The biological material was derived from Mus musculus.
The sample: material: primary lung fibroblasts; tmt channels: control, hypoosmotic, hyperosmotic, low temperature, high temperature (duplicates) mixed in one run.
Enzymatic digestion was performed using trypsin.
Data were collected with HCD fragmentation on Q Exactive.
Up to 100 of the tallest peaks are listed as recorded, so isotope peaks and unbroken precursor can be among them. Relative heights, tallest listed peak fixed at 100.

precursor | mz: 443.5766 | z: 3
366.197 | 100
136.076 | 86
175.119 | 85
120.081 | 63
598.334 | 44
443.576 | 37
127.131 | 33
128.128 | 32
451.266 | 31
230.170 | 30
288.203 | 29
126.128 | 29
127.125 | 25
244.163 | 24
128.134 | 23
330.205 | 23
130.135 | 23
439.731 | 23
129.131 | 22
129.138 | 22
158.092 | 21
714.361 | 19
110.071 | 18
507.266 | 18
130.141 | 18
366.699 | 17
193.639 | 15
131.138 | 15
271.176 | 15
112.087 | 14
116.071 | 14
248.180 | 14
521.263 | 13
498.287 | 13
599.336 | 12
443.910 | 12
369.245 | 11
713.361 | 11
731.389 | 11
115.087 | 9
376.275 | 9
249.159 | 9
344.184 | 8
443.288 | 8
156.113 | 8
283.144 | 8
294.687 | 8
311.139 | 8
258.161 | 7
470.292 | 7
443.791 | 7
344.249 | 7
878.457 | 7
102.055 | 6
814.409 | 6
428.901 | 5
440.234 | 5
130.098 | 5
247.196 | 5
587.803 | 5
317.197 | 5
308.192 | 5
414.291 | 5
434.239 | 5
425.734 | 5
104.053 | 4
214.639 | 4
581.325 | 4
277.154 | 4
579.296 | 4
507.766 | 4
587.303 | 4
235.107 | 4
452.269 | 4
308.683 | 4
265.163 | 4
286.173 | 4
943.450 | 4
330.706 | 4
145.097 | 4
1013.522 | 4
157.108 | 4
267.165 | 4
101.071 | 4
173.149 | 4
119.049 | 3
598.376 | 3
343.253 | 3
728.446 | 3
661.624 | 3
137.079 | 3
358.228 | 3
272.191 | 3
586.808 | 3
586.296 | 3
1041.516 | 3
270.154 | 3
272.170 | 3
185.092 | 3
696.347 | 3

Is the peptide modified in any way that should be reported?
Reportable modification: yes; a TMT 6/10/11-plex tag on the N-terminus.

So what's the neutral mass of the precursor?
With 1.00728 as the proton mass, (m/z − 1.00728) × 3 = 1327.708 Da.

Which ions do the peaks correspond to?
175.119 y(1), 288.203 y(2), 451.266 y(3), 598.334 y(4), 713.361 y(5), 814.409 y(6), 943.450 y(7), 193.639 b(1)²⁺, 258.161 b(2)²⁺, 308.683 b(3)²⁺, 731.389 b(4), 366.197 b(4)²⁺, 878.457 b(5), 439.731 b(5)²⁺, 1041.516 b(6), 521.263 b(6)²⁺, 157.108 y(1)-H2O, 158.092 y(1)-NH3, 271.176 y(2)-NH3, 434.239 y(3)-NH3, 498.287 b(2)-NH3, 714.361 b(4)-NH3, 1013.522 a(6), 443.576 precursor³⁺, 249.159 int(YL-CO), 277.154 int(YL), 283.144 int(FY-CO), 311.139 int(FY), 102.055 imm E, 112.087 imm R-NH3, 120.081 imm F, 136.076 imm Y, 230.170 tag ion, 126.128 reporter ion, 127.125 reporter ion, 127.131 reporter ion, 128.128 reporter ion, 128.134 reporter ion, 129.131 reporter ion, 129.138 reporter ion, 130.135 reporter ion, 130.141 reporter ion, 131.138 reporter ion, 137.079 imm Y iso1, 366.699 b(4)²⁺ iso1, 440.234 b(5)²⁺ iso1, 443.910 precursor³⁺ iso1, 452.269 y(3) iso1, 599.336 y(4) iso1

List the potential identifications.
[TMT6plex]-RETDFYLR (prob. 0.99)

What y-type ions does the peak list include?
y1, y2, y3, y4, y5, y6 and y7.

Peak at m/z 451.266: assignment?
At m/z 451.266 the ion is y(3), which denotes the last 3 residues (YLR), charge 1+.

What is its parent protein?
Activator of basal transcription 1 (Abt1, Q9QYL7), residues 183 to 190.